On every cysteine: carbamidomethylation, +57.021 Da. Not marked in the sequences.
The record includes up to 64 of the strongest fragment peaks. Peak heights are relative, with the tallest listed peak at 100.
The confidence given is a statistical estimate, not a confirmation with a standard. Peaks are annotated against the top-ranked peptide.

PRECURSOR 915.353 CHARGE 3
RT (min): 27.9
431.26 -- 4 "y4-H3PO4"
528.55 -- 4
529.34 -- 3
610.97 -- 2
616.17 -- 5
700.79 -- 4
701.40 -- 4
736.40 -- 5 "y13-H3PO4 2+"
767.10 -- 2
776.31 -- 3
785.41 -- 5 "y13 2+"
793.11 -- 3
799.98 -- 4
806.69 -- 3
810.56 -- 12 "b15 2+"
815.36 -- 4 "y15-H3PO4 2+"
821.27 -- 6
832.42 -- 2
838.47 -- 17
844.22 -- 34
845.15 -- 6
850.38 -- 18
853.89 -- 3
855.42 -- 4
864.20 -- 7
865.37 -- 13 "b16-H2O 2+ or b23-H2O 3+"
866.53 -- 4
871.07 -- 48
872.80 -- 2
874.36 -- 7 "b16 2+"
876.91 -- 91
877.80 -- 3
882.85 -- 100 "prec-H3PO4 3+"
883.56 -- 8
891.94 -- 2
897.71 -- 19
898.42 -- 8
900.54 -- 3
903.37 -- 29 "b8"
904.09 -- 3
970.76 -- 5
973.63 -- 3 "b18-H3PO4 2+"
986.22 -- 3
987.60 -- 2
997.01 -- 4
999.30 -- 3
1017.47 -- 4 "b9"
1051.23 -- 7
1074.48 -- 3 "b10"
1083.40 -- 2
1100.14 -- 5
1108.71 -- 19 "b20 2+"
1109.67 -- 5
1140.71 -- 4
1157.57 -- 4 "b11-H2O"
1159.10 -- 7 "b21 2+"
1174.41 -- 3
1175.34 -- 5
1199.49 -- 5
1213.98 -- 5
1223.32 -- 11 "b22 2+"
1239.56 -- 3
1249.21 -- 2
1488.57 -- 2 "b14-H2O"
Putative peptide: ESDTKNEVNGTSEDIKS[Phospho]EGDTQS[Phospho]N (40%); alternatively ESDTKNEVNGTS[Phospho]EDIKSEGDTQS[Phospho]N (40%); alternatively ESDTKNEVNGT[Phospho]SEDIKSEGDTQS[Phospho]N (10%)
The fragments leave the site open.
Taxon: Mus musculus
Precursor neutral mass: 2743.037 Da

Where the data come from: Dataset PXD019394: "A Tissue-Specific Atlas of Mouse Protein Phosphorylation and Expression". Species of origin: Mus musculus. The sample: run type: fraction series; material: testis; extract: phosphopeptides, SCX-IMAC enrichment; fraction: 7. The protease here was trypsin. Which instrument and fragmentation? LTQ Orbitrap and CID. Fragment masses are of low resolution, good to about 0.5 m/z.